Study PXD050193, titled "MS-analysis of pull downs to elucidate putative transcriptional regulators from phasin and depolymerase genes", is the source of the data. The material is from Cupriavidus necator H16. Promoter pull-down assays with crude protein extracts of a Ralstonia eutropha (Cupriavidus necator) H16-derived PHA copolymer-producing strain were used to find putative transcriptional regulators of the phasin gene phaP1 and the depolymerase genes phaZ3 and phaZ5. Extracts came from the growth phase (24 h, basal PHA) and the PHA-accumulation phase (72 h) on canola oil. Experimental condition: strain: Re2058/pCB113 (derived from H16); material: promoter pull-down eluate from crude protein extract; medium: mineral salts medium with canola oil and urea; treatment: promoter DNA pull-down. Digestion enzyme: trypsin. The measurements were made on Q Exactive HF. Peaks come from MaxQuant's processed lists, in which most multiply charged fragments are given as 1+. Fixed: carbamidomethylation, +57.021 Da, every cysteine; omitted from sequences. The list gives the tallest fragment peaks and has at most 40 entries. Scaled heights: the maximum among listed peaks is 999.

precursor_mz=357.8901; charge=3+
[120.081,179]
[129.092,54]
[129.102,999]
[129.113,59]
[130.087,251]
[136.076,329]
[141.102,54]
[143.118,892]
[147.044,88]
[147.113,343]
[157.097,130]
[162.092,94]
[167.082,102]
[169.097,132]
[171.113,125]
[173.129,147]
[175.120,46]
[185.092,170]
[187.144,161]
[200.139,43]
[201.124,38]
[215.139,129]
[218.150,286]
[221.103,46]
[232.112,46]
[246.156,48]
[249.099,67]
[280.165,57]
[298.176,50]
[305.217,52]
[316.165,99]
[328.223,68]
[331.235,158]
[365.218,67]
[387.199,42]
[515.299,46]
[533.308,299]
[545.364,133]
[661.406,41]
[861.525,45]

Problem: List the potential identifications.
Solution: IPSLKPAFAK
P(correct): 0.99
Runners-up: nothing close

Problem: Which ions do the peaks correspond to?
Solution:
m/z 120.081: immonium F
m/z 129.102: y1-H2O+
m/z 130.087: y1-NH3+
m/z 147.113: y1+
m/z 200.139: y2-H2O+
m/z 201.124: y2-NH3+
m/z 218.150: y2+
m/z 280.165: b3-H2O+
m/z 298.176: b3+
m/z 316.165: PAF internal
m/z 365.218: y3+
m/z 533.308: y5+
m/z 661.406: y6+
m/z 861.525: y8+

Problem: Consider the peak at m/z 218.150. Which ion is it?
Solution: The peak at m/z 218.150 is assigned to y2+, which represents the last 2 residues (AK), charge 1+.

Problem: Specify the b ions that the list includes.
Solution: b3.

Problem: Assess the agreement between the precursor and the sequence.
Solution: Expected m/z 357.8902; deviation -0.3 ppm.